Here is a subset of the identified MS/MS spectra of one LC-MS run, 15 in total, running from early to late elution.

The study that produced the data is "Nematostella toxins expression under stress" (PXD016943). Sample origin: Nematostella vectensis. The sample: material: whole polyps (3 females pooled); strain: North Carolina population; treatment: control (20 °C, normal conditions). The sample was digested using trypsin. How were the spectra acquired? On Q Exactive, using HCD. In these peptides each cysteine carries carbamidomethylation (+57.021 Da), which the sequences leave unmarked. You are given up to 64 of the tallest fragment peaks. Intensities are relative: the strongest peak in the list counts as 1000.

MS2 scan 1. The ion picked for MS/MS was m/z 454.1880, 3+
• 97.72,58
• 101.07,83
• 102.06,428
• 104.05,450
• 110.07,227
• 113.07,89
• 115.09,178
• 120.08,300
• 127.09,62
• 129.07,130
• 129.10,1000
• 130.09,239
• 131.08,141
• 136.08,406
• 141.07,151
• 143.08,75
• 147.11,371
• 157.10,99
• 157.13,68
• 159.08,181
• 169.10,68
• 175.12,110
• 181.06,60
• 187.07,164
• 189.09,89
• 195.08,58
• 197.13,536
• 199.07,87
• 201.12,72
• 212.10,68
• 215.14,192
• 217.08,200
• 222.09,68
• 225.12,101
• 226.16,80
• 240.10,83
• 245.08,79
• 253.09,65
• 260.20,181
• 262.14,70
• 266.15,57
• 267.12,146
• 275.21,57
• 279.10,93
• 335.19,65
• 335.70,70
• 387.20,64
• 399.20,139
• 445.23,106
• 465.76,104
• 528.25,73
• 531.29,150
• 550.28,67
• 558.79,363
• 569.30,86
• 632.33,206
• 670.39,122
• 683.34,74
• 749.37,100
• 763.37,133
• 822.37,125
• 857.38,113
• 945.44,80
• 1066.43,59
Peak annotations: y1 +K = 147.11, y2 +K = 275.21, y7 = 822.37, y9 +DE = 1066.43, y1-H2O = 129.10, y1-NH3 = 130.09, a2 = 267.12, imm E = 102.06, imm M = 104.05, imm Y = 136.08
Possible sequences: {"MYDEGDDEMKK": "highly likely"}
Protein: Calcyclin-binding protein (NEMVEDRAFT_v1g166897, A7S627); Measured neutral mass: 1359.542 Da
Probably co-isolated: ASEQDFNAVHDK/3 at m/z 454.21, with b2 = 159.08, y2 = 262.14, y3 = 399.20, y5 = 569.30, y6 = 683.34, y8 = 945.44

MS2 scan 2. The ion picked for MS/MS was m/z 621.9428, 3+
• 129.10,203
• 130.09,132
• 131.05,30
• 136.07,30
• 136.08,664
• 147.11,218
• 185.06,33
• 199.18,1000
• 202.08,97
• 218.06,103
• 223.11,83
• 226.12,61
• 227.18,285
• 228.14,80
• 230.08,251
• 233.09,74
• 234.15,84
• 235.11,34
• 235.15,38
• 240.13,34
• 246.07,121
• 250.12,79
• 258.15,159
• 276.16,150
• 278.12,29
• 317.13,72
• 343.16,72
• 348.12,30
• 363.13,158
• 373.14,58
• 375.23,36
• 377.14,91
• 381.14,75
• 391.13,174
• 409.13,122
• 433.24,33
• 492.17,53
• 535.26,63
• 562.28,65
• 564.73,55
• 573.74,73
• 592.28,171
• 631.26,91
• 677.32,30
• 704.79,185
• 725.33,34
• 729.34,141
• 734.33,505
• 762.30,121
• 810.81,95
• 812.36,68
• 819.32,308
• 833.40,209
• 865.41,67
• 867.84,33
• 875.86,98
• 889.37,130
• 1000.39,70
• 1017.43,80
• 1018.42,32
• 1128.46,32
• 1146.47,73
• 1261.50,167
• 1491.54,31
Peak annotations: y1 +K = 147.11, y2 +E = 276.16, y3 +V = 375.23, y4 +C = 535.26, y5 +G = 592.28, y6 +H = 729.34, y7 +C = 889.37, y8 +Q = 1017.43, y9 +E = 1146.47, y9++ = 573.74, y10 +D = 1261.50, y10++ = 631.26, y11++ +F = 704.79, y12++ +D = 762.30, y13++ +N = 819.32, y14++ +L = 875.86, b2 +IL = 227.18, y1-H2O = 129.10, y1-NH3 = 130.09, y2-H2O = 258.15, y8-NH3 = 1000.39, y9-H2O = 1128.46, y9-H2O++ = 564.73, y13-NH3++ = 810.81, a2 = 199.18, internal-ND-CO = 202.08, internal-GC = 218.06, internal-LN = 228.14, internal-ND = 230.08, internal-GCV = 317.13, internal-LND = 343.16, internal-DEQ = 373.14, internal-NDF = 377.14, internal-NDFD = 492.17
Possible sequences: {"ILNDFDEQCHGCVEK": "almost certain"}
Protein: Mesencephalic astrocyte-derived neurotrophic factor homolog (NEMVEDRAFT_v1g84327, A7RKA3); Measured neutral mass: 1862.807 Da

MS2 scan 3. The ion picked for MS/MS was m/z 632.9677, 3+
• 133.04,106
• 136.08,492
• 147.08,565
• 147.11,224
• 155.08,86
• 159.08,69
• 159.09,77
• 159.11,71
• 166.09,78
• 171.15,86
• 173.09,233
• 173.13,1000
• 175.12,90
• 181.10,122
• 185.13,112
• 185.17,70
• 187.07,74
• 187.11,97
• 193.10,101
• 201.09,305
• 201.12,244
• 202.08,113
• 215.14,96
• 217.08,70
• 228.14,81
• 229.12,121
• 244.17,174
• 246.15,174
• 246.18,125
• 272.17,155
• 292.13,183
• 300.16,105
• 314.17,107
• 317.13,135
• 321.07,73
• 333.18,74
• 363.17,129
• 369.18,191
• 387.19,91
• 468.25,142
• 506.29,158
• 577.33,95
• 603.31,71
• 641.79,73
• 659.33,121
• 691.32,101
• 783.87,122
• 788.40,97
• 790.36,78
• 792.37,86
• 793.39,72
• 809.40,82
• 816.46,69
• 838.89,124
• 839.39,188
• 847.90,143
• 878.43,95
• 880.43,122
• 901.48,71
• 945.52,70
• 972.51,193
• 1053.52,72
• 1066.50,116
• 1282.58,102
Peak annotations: y1 +R = 175.12, y2 +P = 272.17, y4 +PH = 506.29, y5 +A = 577.33, y7 +SE = 793.39, y8 +S = 880.43, y10 +GE = 1066.50, y12 +DT = 1282.58, y12++ = 641.79, y13++ +V = 691.32, y15++ +AM = 792.37, b2 +AE = 201.09, b3 +I = 314.17, a2 = 173.09
Possible sequences: {"AEIAMVDTGESSEAPHPR": "almost certain"}
Protein: V-type proton ATPase subunit a (NEMVEDRAFT_v1g234753, A7S1B9); Measured neutral mass: 1895.881 Da

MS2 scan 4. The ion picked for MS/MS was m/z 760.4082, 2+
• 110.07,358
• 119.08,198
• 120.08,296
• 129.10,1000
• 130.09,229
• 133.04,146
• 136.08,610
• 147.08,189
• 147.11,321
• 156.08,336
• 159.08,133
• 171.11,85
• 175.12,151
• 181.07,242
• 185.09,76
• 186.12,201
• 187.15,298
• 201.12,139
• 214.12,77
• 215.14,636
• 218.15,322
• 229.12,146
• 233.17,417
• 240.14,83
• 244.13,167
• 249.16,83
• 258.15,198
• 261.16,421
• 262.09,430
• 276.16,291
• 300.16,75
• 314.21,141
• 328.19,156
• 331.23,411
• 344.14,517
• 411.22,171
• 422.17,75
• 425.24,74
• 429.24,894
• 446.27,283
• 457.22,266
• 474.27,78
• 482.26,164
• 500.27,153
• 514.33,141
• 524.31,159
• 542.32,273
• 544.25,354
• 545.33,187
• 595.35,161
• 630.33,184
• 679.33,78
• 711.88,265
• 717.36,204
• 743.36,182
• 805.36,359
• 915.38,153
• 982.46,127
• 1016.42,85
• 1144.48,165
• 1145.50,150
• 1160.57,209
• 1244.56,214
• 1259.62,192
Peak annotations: y1 +K = 147.11, y2 +E = 276.16, y7 = 805.36, y12++ = 630.33, b2 +IF = 261.16, b5 +VGG = 474.27, y1-H2O = 129.10, y1-NH3 = 130.09, y2-H2O = 258.15, a2 = 233.17, internal-VGG = 214.12, imm F = 120.08
Possible sequences: {"IFVGGLKPETSDEK": "highly likely"}
Protein: RRM domain-containing protein (NEMVEDRAFT_v1g233029, A7SCX6); Measured neutral mass: 1518.802 Da

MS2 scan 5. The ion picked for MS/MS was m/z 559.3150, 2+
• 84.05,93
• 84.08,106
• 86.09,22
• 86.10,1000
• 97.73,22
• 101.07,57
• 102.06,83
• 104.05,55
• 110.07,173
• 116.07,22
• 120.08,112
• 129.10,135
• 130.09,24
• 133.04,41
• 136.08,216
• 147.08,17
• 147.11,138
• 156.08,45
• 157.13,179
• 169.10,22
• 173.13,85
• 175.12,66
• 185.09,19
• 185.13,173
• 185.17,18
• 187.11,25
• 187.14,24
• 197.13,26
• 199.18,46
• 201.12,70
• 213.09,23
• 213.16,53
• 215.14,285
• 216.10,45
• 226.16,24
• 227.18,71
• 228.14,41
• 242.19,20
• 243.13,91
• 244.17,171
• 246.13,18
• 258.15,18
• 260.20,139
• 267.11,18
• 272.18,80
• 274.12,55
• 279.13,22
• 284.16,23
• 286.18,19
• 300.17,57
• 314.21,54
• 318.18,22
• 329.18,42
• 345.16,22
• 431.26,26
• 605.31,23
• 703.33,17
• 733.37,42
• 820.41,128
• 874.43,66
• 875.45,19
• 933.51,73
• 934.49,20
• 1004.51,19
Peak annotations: y1 +K = 147.11, y2 +I = 260.20, y5 +TED = 605.31, y6 +Q = 733.37, y7 +S = 820.41, b2 +LA = 185.13, y1-H2O = 129.10, y1-NH3 = 130.09, y2-H2O = 242.19, a2 = 157.13, internal-LSQ = 329.18, imm E-H2O = 84.05, imm K-NH3 = 84.08, imm L/I = 86.10, imm Q = 101.07, imm E = 102.06
Possible sequences: {"LALSQTEDIK": "almost certain"}
Protein: FAD-binding PCMH-type domain-containing protein (NEMVEDRAFT_v1g192610, A7SR70); Measured neutral mass: 1116.615 Da

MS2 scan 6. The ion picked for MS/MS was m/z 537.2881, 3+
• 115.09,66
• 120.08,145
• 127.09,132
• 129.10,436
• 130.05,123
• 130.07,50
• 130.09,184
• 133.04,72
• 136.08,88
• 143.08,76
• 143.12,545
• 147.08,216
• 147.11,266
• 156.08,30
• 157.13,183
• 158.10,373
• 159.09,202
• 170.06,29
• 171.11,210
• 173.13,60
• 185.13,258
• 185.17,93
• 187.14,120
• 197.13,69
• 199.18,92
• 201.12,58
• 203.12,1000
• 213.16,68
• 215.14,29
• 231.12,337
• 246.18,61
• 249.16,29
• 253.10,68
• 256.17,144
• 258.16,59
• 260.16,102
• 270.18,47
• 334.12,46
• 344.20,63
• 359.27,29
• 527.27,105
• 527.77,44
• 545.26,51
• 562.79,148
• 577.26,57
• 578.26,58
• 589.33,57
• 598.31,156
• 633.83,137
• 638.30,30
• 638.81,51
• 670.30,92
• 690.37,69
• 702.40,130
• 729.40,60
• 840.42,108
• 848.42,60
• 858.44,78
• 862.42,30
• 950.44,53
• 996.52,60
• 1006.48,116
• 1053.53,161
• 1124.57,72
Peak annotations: y1 +K = 147.11, y2 +V = 246.18, y3 +L = 359.27, y5 +DD = 589.33, y7 +NH = 840.42, y9 +GV = 996.52, y10 +G = 1053.53, y10++ = 527.27, y11 +A = 1124.57, y11++ = 562.79, y12++ +A = 598.31, y13++ +A = 633.83, y14++ +L = 690.37, b2 +MV = 231.12, b3 +L = 344.20, y1-H2O = 129.10, y1-NH3 = 130.09, a2 = 203.12, internal-LAA = 256.17
Possible sequences: {"MVLAAAGGVNHDDLVK": "almost certain"}
Protein: Mitochondrial-processing peptidase subunit beta (NEMVEDRAFT_v1g168160, A7S9Y6); Measured neutral mass: 1608.842 Da

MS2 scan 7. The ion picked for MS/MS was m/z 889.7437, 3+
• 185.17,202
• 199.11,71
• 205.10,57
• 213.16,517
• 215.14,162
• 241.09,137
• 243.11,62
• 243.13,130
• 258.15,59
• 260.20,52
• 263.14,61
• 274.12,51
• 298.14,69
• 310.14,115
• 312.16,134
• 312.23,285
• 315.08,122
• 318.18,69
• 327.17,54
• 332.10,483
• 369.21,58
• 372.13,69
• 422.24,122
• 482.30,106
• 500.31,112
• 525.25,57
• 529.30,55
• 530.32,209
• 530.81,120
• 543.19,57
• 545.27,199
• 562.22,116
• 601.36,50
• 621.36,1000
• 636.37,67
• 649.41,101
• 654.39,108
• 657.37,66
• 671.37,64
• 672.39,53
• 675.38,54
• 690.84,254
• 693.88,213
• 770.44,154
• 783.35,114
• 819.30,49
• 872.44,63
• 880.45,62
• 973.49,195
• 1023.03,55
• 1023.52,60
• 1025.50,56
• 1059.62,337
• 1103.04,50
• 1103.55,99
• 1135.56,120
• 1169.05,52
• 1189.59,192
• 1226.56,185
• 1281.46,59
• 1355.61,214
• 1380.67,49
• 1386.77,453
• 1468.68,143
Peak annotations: y3 +FQK = 422.24, y5 +KV = 649.41, y9 = 1059.62, y9++ = 530.32, y12 +PTE = 1386.77, y12++ = 693.88, y16++ = 880.45, y18++ +GE = 973.49, y19++ +V = 1023.03, y20++ +C = 1103.04, b3 +NGC = 332.10, b12 = 1281.46, y2-NH3 = 258.15, b3-NH3 = 315.08, internal-GAN = 243.11, internal-PEA = 298.14
Possible sequences: {"NGCMCVGEGANMPTEPEAIKVFQK": "highly likely"}
Measured neutral mass: 2666.209 Da

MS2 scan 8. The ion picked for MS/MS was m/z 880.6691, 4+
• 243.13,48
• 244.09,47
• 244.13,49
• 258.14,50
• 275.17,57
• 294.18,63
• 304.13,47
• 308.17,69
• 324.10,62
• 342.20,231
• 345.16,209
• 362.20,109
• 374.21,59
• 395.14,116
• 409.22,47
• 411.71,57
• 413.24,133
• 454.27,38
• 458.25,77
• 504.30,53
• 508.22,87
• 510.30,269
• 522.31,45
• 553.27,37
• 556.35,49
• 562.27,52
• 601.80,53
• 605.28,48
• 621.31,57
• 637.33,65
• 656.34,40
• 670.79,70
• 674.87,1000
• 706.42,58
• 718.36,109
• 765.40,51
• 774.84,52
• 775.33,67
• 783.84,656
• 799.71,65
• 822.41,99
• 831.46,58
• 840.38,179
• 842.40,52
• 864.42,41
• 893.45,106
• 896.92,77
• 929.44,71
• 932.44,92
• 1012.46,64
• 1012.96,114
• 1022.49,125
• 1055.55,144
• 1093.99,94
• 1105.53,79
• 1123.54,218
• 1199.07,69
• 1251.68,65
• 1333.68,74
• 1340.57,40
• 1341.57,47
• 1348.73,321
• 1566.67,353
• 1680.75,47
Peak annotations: y2 +QK = 275.17, y3 +S = 362.20, y5 +FF = 656.34, y7 +GE = 842.40, y8 +S = 929.44, y12 = 1340.57, y12++ = 670.79, y14 +PE = 1566.67, y14++ = 783.84, y15++ +L = 840.38, y16++ +L = 896.92, y17++ +A = 932.44, y18++ +C = 1012.46, y19++ +Y = 1093.99, y21+++ +PI = 799.71, b3 +GHL = 308.17, b4 +T = 409.22, b5 +I = 522.31, b6 +D = 637.33, b7 +Q = 765.40, b8 +G = 822.41, b8++ = 411.71, b9 +A = 893.45, b10 +E = 1022.49, b11 +T = 1123.54, b11++ = 562.27, b13 +PI = 1333.68, b22++ = 1199.07, y2-NH3 = 258.14, y14-H2O++ = 774.84, y14-NH3++ = 775.33, b5-H2O = 504.30, b11-H2O = 1105.53, b11-H2O++ = 553.27, b12-H2O++ = 601.80, internal-DQ = 244.09, internal-YC = 324.10, internal-CAL = 345.16, internal-PIY = 374.21, internal-YCA = 395.14, internal-CALL = 458.25, internal-IYCA = 508.22, internal-PIYCA = 605.28, internal-PIYCAL = 718.36, y18++ M+1 = 1012.96, y12 M+1 = 1341.57
Possible sequences: {"GHLTIDQGAETPIYCALLPEGCGHSGEFFSQK": "almost certain"}
Protein: carbonyl reductase (NADPH) (NEMVEDRAFT_v1g238099, A7RGK5); Measured neutral mass: 3518.647 Da

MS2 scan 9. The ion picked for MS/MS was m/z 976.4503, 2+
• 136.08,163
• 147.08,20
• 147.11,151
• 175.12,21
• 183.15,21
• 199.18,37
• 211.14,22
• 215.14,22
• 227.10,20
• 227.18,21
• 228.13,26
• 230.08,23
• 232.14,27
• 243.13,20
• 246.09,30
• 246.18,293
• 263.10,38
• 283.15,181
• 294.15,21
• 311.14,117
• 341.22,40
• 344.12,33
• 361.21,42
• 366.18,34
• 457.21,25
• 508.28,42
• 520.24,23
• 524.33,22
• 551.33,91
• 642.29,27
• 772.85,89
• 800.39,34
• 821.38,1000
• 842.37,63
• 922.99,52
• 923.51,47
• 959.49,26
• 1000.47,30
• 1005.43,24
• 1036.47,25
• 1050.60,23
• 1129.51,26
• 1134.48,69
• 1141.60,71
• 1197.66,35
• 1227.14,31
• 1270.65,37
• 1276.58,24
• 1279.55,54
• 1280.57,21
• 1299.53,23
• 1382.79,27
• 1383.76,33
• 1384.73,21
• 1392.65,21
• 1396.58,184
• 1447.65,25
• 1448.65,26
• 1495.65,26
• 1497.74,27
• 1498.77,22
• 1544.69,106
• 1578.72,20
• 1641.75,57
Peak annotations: y1 +K = 147.11, y2 +V = 246.18, y3 +D = 361.21, y4 +F = 508.28, y6 +YE = 800.39, y8 +AE = 1000.47, y9 +E = 1129.51, y10 +F = 1276.58, y12 +GN = 1447.65, y13 +P = 1544.69, y13++ = 772.85, y14 +P = 1641.75, y14++ = 821.38, b2 +YF = 311.14, a2 = 283.15, internal-FD = 263.10, internal-PPGN = 366.18, internal-PPGNFE = 642.29, imm Y = 136.08, y12 M+1 = 1448.65
Possible sequences: {"YFPPGNFEAEYEFDVK": "almost certain"}
Protein: SCP domain-containing protein (NEMVEDRAFT_v1g243143, A7S659); Measured neutral mass: 1950.886 Da

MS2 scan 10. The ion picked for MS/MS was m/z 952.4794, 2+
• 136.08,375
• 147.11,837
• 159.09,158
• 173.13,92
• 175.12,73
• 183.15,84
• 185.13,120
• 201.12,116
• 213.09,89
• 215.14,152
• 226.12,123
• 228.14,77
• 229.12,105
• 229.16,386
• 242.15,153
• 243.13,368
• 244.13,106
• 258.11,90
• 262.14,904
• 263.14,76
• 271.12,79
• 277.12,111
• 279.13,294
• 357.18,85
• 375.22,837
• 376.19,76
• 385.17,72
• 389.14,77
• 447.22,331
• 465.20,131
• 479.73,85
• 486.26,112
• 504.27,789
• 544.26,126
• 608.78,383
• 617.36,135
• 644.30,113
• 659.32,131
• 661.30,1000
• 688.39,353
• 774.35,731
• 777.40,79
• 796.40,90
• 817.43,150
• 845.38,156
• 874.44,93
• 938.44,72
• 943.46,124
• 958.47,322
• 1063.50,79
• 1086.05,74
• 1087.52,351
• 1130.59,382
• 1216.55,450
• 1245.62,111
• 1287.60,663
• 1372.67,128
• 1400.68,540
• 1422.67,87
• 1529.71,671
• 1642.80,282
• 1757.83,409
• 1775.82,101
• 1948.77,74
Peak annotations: y1 +K = 147.11, y2 +D = 262.14, y3 +L = 375.22, y4 +E = 504.27, y5 +I = 617.36, y6 +A = 688.39, y7 +E = 817.43, y10 +ALE = 1130.59, y11 +D = 1245.62, b5 = 659.32, b6 +D = 774.35, b7 +A = 845.38, b8 +L = 958.47, b8++ = 479.73, b9 +E = 1087.52, b9++ = 544.26, b10 +E = 1216.55, b10++ = 608.78, b11 +A = 1287.60, b11++ = 644.30, b12 +I = 1400.68, b13 +E = 1529.71, b14 +L = 1642.80, b15 +D = 1757.83, y2-H2O = 244.13, y4-H2O = 486.26, b2-NH3 = 271.12, a12 = 1372.67, precursor-H2O++ = 943.46, internal-AL = 185.13, internal-LD-CO = 201.12, internal-EL-CO = 215.14, internal-LD = 229.12, internal-EL = 243.13
Possible sequences: {"MRELEDALEEAIELDK": "almost certain"}
Protein: Tropomyosin (NEMVEDRAFT_v1g210012, A7SC63); Measured neutral mass: 1902.944 Da

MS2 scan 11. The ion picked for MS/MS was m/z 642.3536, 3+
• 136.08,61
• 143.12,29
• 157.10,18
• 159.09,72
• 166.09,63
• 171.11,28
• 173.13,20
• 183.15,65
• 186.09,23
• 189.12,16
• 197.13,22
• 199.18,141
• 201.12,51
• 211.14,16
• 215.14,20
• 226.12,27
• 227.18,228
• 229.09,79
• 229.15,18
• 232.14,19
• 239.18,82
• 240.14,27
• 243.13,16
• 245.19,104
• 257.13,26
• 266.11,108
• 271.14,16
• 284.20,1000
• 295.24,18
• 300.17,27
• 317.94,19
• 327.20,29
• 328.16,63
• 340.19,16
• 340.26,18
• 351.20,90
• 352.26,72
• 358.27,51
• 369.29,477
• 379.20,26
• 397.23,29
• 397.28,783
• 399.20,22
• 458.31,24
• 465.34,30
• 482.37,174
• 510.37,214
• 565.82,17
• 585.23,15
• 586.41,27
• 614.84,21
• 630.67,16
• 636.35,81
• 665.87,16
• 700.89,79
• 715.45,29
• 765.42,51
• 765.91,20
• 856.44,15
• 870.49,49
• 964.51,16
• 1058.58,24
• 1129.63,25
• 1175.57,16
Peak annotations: y2 +GR = 232.14, y4 +LL = 458.31, y5 +K = 586.41, y6 +E = 715.45, y9 +DEV = 1058.58, y10 +A = 1129.63, y11++ +V = 614.84, y13++ +AT = 700.89, y14++ +E = 765.42, y16++ +PL = 870.49, b2 +QG = 186.09, b3-NH3 = 266.11, b4-NH3 = 379.20, precursor-H2O+++ = 636.35
Possible sequences: {"QGPLEATVADEVEKLLGR": "highly likely"}
Protein: Unspecific monooxygenase (NEMVEDRAFT_v1g197176, A7RHE7); Measured neutral mass: 1924.039 Da

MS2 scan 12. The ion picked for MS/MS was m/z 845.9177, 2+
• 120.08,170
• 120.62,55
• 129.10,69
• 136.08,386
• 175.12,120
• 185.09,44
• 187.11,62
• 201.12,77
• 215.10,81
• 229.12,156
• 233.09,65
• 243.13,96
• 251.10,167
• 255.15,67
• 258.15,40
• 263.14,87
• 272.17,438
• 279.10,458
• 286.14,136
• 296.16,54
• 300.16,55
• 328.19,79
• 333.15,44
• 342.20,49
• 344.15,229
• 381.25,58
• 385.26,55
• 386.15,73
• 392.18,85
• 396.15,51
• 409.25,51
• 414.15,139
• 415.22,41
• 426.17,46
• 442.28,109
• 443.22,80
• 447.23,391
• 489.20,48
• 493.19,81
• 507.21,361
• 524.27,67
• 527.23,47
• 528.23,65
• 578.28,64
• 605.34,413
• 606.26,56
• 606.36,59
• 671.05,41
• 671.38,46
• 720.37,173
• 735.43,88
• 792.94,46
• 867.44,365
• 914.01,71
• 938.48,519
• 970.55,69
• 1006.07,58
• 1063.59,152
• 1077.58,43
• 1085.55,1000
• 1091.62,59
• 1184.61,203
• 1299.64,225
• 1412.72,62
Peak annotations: y1 +R = 175.12, y2 +P = 272.17, y3 +I = 385.26, y4 +G = 442.28, y5 +Y = 605.34, y6 +D = 720.37, y7 +F = 867.44, y8 +A = 938.48, y9 +F = 1085.55, y10 +V = 1184.61, y11 +D = 1299.64, y12 +L = 1412.72, b2 +YD = 279.10, b3 +L = 392.18, b4 +D = 507.21, y2-NH3 = 255.15, b4-H2O = 489.20, a2 = 251.10, internal-DV-CO = 187.11, internal-DL-CO = 201.12, internal-DV = 215.10, internal-DL = 229.12, internal-LDV = 328.19, internal-DLD = 344.15, internal-FDY = 426.17, internal-DLDV = 443.22, imm F = 120.08, imm Y = 136.08
Possible sequences: {"YDLDVFAFDYGIPR": "almost certain"}
Measured neutral mass: 1689.821 Da

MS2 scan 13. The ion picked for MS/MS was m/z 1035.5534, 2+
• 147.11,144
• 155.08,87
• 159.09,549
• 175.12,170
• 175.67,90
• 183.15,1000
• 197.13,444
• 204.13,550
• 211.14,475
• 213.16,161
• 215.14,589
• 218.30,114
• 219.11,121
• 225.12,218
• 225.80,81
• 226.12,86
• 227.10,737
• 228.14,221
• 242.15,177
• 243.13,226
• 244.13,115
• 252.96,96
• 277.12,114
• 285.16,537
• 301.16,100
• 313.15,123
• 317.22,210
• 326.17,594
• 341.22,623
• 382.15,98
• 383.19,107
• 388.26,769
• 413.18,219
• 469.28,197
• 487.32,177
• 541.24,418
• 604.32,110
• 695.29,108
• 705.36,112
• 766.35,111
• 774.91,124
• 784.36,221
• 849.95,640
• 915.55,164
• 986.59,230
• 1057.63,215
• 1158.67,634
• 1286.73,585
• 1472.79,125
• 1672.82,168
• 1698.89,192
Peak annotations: y1 +K = 147.11, y2 +G = 204.13, y3 +L = 317.22, y4 +A = 388.26, y5 +V = 487.32, y9 = 915.55, y10 +A = 986.59, y11 +A = 1057.63, y12 +T = 1158.67, y13 +Q = 1286.73, y14 +W = 1472.79, y16 +PE = 1698.89, y16++ = 849.95, b2 +EI = 243.13, b6 = 784.36, b2-H2O = 225.12, b6-H2O = 766.35, a2 = 215.14, internal-VL = 213.16, internal-TAA-H2O = 226.12, internal-EP = 227.10, internal-ALG = 242.15, internal-TAA = 244.13, internal-VALG = 341.22, internal-PEW = 413.18, internal-PEWQ = 541.24, imm W = 159.09
Possible sequences: {"EIEPEWQTAASEVLVALGK": "almost certain"}
Protein: Maestro heat-like repeat-containing protein family member 1 (NEMVEDRAFT_v1g89449, A7RPZ1); Measured neutral mass: 2069.092 Da

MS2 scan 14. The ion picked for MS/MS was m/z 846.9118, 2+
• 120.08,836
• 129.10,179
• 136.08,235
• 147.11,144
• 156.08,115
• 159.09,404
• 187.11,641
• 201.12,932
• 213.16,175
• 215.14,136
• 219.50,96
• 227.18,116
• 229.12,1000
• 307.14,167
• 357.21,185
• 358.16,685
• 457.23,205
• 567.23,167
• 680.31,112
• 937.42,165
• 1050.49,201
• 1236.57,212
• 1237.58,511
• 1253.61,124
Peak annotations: y1 +K = 147.11, y2 +C = 307.14, y4 +ME = 567.23, y5 +L = 680.31, y7 +EQ = 937.42, y8 +I = 1050.49, b2 +DL = 229.12, b3 +E = 358.16, b4 +V = 457.23, y1-H2O = 129.10, a2 = 201.12, imm W = 159.09
Possible sequences: {"DLEVWIEQLMECK": "almost certain"}
Protein: Serine/threonine-protein phosphatase (NEMVEDRAFT_v1g195622, A7T2Q5); Measured neutral mass: 1691.809 Da

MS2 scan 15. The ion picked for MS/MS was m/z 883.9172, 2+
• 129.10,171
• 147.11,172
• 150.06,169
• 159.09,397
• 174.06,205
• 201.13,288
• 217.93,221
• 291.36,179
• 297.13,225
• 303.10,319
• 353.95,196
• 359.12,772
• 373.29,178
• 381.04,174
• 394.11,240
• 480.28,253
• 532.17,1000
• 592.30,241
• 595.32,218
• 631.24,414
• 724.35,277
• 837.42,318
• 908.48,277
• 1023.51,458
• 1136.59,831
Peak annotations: y1 +K = 147.11, y4 +LGY = 480.28, y5 +D = 595.32, y6 +E = 724.35, y7 +L = 837.42, y8 +A = 908.48, y9 +D = 1023.51, y10 +L = 1136.59, b1 +(+42.01)-M = 174.06, b2 +E = 303.10, b4 +ND = 532.17, b5 +V = 631.24, y1-H2O = 129.10, internal-END = 359.12
Possible sequences: {"(+42.01)-MENDVLDALEDLGYK": "almost certain"}
Protein: Protein FAM98A (NEMVEDRAFT_v1g212843, A7SIL8); Measured neutral mass: 1765.820 Da